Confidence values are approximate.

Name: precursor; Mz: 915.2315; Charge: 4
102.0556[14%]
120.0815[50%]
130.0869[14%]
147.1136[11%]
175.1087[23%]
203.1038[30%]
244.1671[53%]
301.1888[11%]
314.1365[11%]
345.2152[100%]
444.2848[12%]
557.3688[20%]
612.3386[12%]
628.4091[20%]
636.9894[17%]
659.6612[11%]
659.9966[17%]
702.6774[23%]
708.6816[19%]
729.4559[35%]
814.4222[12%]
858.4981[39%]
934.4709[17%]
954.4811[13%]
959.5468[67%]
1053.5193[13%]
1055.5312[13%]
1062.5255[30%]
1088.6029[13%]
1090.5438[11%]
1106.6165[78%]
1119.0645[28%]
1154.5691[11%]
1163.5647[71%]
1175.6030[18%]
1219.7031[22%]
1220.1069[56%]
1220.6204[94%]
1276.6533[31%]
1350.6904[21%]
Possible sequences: {"TTPEGSIKPFEGKPEPGDLESELLFTETALVTPK": "90%"}
Modifications: none | Share of listed intensity explained: 70% | Bonds covered: 15 of 33 | Protein match: Adenylyl-sulfate reductase subunit beta (aprB, A0A4P6HNY9) | Residues: 106-139 | Observed mass: 3656.897 Da | Residues the ladder does not order: P3-D18, L19-E20, S21-E22
Peak labels:
ion	m/z
y_1	147.11
y_2	244.17
y_3	345.22
y_4	444.28
y_5	557.37
y_6	628.41
y_7	729.46
y_8	858.50
y_9	959.55
y_10	1106.62
y_11	1219.70
b_2	203.10
b_18 2+	934.47
b_20 2+	1055.53
b_22 2+	1163.56
b_23 2+	1220.11
b_24 2+	1276.65
y_1-NH3	130.09
y_10-H2O	1088.60
b_22-H2O 2+	1154.57
a_2	175.11
PEGSIK internal	612.34
immonium E	102.06
immonium F	120.08

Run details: Sample conditions: material: cells; genotype: wild type; treatment: electron donor: ethanol; dose: 20 mM; medium: sulfate basal medium with cobalt and vitamin B12; time: mid-exponential phase. Protease: trypsin. Instrument used: Orbitrap Exploris 480. Fragmentation used: HCD.